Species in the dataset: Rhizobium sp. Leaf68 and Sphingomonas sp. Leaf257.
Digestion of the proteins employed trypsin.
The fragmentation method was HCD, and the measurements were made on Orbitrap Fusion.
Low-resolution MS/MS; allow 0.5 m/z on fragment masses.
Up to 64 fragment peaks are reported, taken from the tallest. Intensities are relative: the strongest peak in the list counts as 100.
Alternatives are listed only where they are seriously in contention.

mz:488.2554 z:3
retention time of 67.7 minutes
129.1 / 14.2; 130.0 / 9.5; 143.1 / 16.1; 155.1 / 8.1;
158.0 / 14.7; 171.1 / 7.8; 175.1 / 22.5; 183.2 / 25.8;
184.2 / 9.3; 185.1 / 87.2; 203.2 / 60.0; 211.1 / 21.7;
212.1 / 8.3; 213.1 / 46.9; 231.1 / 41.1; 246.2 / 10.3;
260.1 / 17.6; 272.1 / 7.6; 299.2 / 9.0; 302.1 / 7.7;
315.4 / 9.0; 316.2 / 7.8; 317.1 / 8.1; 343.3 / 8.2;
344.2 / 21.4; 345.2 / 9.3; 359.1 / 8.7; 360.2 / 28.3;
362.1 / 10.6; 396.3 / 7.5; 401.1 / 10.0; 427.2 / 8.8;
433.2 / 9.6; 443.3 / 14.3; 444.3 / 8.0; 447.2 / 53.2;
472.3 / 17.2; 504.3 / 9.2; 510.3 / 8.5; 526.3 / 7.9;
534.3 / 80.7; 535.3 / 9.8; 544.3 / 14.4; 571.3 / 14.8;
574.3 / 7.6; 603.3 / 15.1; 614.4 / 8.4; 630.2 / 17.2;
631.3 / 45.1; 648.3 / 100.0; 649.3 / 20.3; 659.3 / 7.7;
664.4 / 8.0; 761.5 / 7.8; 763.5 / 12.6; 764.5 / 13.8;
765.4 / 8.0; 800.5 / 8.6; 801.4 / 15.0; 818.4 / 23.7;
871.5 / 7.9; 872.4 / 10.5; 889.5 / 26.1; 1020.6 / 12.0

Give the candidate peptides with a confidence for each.
LVMVMAGLNSSNAR [99%]

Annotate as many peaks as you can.
| m/z | ion |
|---|---|
| 175.1 | y1+ |
| 185.1 | a2+ |
| 213.1 | b2+ |
| 246.2 | y2+ |
| 344.2 | b3+ |
| 360.2 | y3+ |
| 443.3 | b4+ |
| 447.2 | y4+ |
| 534.3 | y5+ |
| 535.3 | y5+ 13C |
| 574.3 | b5+ |
| 631.3 | y6-NH3+ |
| 648.3 | y6+ |
| 649.3 | y6+ 13C |
| 761.5 | y7+ |
| 801.4 | y8-NH3+ |
| 818.4 | y8+ |
| 871.5 | y9-H2O+ |
| 872.4 | y9-NH3+ |
| 889.5 | y9+ |
| 1020.6 | y10+ |

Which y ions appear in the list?
y1, y2, y3, y4, y5, y6, y7, y8, y9 and y10.